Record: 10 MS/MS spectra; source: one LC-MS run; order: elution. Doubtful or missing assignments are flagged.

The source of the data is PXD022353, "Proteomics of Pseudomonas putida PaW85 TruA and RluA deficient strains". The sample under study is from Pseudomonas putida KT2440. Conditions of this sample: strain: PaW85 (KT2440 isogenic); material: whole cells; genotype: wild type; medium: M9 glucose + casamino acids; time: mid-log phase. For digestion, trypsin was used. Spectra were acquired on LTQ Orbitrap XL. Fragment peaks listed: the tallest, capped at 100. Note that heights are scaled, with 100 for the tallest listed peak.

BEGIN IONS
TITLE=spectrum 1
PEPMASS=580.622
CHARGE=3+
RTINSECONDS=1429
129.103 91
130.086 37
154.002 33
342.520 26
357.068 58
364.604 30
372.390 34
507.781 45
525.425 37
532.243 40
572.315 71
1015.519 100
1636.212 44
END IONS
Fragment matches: no assignments
Possible peptides: unidentified
Measured neutral mass: 1738.844 Da

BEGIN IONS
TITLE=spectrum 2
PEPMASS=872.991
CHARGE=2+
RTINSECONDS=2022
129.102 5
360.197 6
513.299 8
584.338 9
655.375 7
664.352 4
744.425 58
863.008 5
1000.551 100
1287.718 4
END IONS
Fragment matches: no assignments
Possible peptides: no confident match
Measured neutral mass: 1743.967 Da

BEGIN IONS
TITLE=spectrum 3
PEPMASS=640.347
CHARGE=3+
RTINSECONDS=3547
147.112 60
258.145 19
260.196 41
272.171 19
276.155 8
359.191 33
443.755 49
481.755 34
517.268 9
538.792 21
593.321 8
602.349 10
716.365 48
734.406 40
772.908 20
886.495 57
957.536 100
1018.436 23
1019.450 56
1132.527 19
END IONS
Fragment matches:
147.112,y1 +K
276.155,y2 +E
602.349,y6
886.495,y9 +GVQ
443.755,y9++
957.536,y10 +A
593.321,y12++ +PM
734.406,b6
481.755,b8++ +PM
517.268,b9++ +A
716.365,b14++
772.908,b15++ +I
258.145,y2-H2O
359.191,b6-NH3++
Possible peptides:
  RHTKPNPMAGVQGGIVEK, very likely, 90%
Monoisotopic mass: 1918.0207 Da; Intensity explained: 73%; Bonds covered: 8 of 17; Measured neutral mass: 1918.019 Da

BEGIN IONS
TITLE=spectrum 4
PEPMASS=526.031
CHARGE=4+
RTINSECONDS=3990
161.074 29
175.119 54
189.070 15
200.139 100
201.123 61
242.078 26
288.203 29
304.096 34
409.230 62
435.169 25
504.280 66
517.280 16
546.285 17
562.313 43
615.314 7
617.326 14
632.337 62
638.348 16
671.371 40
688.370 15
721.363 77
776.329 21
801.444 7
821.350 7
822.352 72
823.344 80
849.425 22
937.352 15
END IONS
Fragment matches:
175.119,y1 +R
409.230,y3 +PH
546.285,y4 +H
617.326,y5 +A
688.370,y6 +A
801.444,y7 +L
671.371,y12++
562.313,y16+++
638.348,y18+++ +DI
189.070,b2 +GM
304.096,b3 +D
161.074,a2
Possible peptides:
  GMDIGSAKPSKEVLAAHPHR, very likely, 95%
Monoisotopic mass: 2100.0898 Da; Intensity explained: 33%; Bonds covered: 10 of 19; Measured neutral mass: 2100.095 Da

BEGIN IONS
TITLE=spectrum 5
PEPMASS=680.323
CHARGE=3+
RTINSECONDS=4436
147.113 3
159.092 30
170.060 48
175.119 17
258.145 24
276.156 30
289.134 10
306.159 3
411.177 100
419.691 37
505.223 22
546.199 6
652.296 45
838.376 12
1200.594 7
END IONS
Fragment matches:
147.113,y1 +K
276.156,y2 +E
505.223,y4 +ND
652.296,y5 +F
838.376,y6 +W
419.691,y6++
258.145,y2-H2O
411.177,y6-NH3++
159.092,W immonium
Possible peptides:
  M(+15.99)PAERQSGTVKWFNDEK, very likely, 85%
Monoisotopic mass: 2037.9578 Da; Intensity explained: 77%; Bonds covered: 5 of 16; Measured neutral mass: 2037.947 Da

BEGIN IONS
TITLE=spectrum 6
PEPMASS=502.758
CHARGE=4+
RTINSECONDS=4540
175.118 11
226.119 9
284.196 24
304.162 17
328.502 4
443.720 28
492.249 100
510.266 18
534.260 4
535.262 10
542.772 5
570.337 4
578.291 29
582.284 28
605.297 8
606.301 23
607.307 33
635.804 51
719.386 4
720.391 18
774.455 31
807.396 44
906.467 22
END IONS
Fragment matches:
175.118,y1 +R
304.162,y2 +E
443.720,y7++
492.249,y8++ +P
328.502,y8+++
542.772,y9++ +T
578.291,y10++ +A
635.804,y11++ +D
534.260,y9-NH3++
510.266,b4-H2O
906.467,b8-H2O
Possible peptides:
  ELREPLDATPPAEREER, very likely, 90%
Monoisotopic mass: 2007.0021 Da; Intensity explained: 55%; Bonds covered: 7 of 16; Measured neutral mass: 2007.003 Da

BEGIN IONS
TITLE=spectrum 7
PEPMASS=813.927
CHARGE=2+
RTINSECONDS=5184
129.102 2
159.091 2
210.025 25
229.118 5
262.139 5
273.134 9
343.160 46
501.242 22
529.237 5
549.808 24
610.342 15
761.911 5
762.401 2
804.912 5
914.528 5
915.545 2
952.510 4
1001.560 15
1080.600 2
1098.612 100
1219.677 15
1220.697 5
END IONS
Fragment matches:
262.139,y2 +DK
1001.560,y9
1098.612,y10 +P
549.808,y10++
229.118,b2 +LD
343.160,b3 +N
529.237,b4 +W
129.102,y1-H2O
1080.600,y10-H2O
501.242,a4
159.091,W immonium
Possible peptides:
  LDNWPPASLKKDDK, very likely, 90%
Monoisotopic mass: 1625.8413 Da; Intensity explained: 71%; Bonds covered: 5 of 13; Measured neutral mass: 1625.839 Da

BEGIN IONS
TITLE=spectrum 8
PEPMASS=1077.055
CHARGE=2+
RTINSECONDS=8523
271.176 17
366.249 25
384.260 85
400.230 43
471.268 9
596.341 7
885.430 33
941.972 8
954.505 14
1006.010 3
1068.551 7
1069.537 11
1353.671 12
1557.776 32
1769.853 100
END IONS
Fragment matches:
400.230,y4
471.268,y5 +A
954.505,y10
1069.537,y11 +D
1557.776,y16
1769.853,y18 +PD
885.430,y18++
941.972,y19++ +L
271.176,b3 +AAK
384.260,b4 +L
596.341,b6 +PD
366.249,b4-H2O
1068.551,p-NH3++
Possible peptides:
  AAKLPDGFGNLDANGQLAPGAR, very likely, 90%
Monoisotopic mass: 2152.1025 Da; Intensity explained: 96%; Bonds covered: 7 of 21; Measured neutral mass: 2152.095 Da

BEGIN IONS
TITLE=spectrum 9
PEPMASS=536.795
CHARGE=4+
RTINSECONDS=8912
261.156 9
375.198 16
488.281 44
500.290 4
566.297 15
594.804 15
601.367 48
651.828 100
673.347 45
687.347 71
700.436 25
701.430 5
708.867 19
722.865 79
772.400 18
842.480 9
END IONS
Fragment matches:
261.156,y2 +NK
375.198,y3 +N
488.281,y4 +L
601.367,y5 +L
700.436,y6 +V
566.297,b10++
594.804,b11++ +G
651.828,b12++ +N
687.347,b13++ +A
722.865,b14++ +A
772.400,b15++ +V
Possible peptides:
  RADGSIIRFDGNAAVLLNNK, very likely, 90%
Monoisotopic mass: 2143.1498 Da; Intensity explained: 84%; Bonds covered: 9 of 19; Measured neutral mass: 2143.151 Da

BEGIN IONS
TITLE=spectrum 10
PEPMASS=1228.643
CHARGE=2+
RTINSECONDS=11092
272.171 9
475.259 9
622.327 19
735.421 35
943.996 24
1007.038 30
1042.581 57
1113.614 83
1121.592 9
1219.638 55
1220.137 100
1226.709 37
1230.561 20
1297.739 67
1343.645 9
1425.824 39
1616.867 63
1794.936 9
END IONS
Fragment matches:
475.259,y4
622.327,y5 +F
735.421,y6 +L
1042.581,y9 +GHI
1113.614,y10 +A
1226.709,y11 +L
1297.739,y12 +A
1425.824,y13 +K
1007.038,y18++
1121.592,y20++ +ND
1230.561,b11
1343.645,b12 +L
1219.638,p-H2O++
1220.137,p-NH3++
Possible peptides:
  TLNDLTEEDKALAGHILFTAQR, very likely, 90%
Monoisotopic mass: 2455.2707 Da; Intensity explained: 84%; Bonds covered: 10 of 21; Measured neutral mass: 2455.271 Da